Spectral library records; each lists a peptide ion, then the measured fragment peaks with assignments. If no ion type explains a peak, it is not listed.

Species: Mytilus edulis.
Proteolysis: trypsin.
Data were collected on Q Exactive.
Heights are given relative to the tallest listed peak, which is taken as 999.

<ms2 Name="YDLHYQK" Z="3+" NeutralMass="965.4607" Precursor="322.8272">
<mz_values>74.060 84.045 84.081 86.097 88.039 110.071 129.102 130.086 136.075 147.112 251.101 251.149 258.143 273.135 288.149 301.128 344.692 366.176 438.234 575.291</mz_values>
<intensity_values>61 80 458 466 63 277 386 182 999 251 35 60 61 49 107 80 32 131 61 70</intensity_values>
<ion>"y1 2+" "Q-NH3 immonium" "K-NH3 immonium" "L/I immonium" "D immonium" "H immonium" "y1-H2O" "y1-NH3" "Y immonium" "y1" "a2" "int(LH)" "y2-NH3" "int(HY-CO)" "y4 2+" "int(HY)" "y5 2+" "int(DLH)" "y3" "y4"</ion>
</ms2>
Estimated probability: 98%

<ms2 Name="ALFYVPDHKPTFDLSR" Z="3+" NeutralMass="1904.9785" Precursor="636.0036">
<mz_values>136.075 157.133 175.119 185.128 201.123 229.118 266.160 283.143 311.137 332.196 350.145 375.234 478.240 550.796 647.829 656.835 706.370 706.873 738.375 817.422 835.428 861.432 963.525 1100.586 1312.663 1313.665</mz_values>
<intensity_values>168 215 75 120 307 52 126 245 182 78 114 137 164 100 48 249 66 72 45 53 999 60 153 86 137 139</intensity_values>
<ion>"Y immonium" "a2" "y1" "b2" "int(LS)" "int(DL)" "int(HK)" "int(FY-CO)" "int(FY)" "b3" "int(PDH)" "y3" "int(PDHK)" "y9 2+" "y11-H2O 2+" "y11 2+" "y12 2+" "y12 2+ M+1" "y6" "y7-H2O" "y7" "y14 2+" "y8" "y9" "y11" "y11 M+1"</ion>
</ms2>
Estimated probability: 90%

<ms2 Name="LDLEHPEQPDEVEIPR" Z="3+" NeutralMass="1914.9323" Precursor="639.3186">
<mz_values>175.119 201.122 213.087 227.102 229.117 255.145 272.171 355.160 380.192 385.253 514.296 608.305 613.368 742.407 834.394 857.432 954.486 962.452 1308.638</mz_values>
<intensity_values>484 981 400 220 617 405 378 245 231 431 999 370 548 612 262 576 669 446 376</intensity_values>
<ion>"y1" "a2" "int(PD)" "int(PE)" "b2" "y2-NH3" "y2" "int(PEQ)" "int(LEH)" "y3" "y4" "b5" "y5" "y6" "b7" "y7" "y8" "b8" "y11"</ion>
</ms2>
Estimated probability: 99%